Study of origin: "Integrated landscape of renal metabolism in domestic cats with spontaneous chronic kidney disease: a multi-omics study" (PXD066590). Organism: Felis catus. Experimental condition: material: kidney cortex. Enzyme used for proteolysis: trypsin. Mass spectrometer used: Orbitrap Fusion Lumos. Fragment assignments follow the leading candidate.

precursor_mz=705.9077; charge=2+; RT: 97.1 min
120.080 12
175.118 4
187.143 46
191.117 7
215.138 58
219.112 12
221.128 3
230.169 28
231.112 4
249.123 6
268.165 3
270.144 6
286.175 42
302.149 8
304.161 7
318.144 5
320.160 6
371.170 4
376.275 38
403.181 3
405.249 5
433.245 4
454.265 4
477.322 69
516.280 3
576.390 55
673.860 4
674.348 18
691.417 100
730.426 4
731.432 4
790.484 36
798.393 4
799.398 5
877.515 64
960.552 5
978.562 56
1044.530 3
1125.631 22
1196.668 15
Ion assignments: 376.275 is y1 +K[TMT6plex], 477.322 is y2 +T, 576.390 is y3 +V, 691.417 is y4 +D, 790.484 is y5 +V, 877.515 is y6 +S, 978.562 is y7 +T, 1125.631 is y8 +F, 1196.668 is y9 +A, 215.138 is b2 +TL, 286.175 is b3 +A, 433.245 is b4 +F, 960.552 is y7-H2O, 268.165 is b3-H2O, 516.280 is b5-H2O, 187.143 is a2, 405.249 is a4, 191.117 is int(AF-CO), 219.112 is int(AF), 221.128 is int(FT-CO), 231.112 is int(FT-H2O), 249.123 is int(FT), 302.149 is int(AFT-H2O), 320.160 is int(AFT), 403.181 is int(TSVD), 120.080 is imm(F), 230.169 is whole tag
Candidates:
- TLAFTSVDVTK[TMT6plex] (very strong, 99%)
PTMs: a TMT 6/10/11-plex tag on K11; Theoretical neutral mass: 1409.7969 Da; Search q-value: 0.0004; Protein match: Thioesterase domain-containing protein (ACOT13, A0ABI7ZDU6); Residues: 112-122; Taxon: Felis catus